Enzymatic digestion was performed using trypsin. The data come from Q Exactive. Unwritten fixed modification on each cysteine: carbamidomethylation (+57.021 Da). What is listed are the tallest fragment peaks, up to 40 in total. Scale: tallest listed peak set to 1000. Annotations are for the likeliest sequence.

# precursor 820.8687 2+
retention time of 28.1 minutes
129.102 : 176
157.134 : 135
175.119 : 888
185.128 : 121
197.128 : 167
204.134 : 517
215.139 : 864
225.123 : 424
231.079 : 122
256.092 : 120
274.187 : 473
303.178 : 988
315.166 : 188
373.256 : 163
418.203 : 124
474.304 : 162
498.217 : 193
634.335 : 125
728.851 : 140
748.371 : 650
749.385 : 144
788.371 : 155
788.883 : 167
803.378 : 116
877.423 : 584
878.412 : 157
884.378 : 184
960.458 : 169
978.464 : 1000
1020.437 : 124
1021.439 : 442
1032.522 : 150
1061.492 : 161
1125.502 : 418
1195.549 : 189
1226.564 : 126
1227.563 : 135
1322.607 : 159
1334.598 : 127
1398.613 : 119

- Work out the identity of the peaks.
  175.119,y1
215.139,a2
225.123,b2-H2O
274.187,y2
373.256,y3
474.304,y4
498.217,b5-H2O
634.335,y5
748.371,y6
877.423,y7
960.458,y8-H2O
978.464,y8
1125.502,y9
1226.564,y10
1227.563,y10 13C
1334.598,y12-CH4SO
1398.613,y12

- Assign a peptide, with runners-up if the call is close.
    ELGDTM[+15.9949]TENCTVVR (0.99)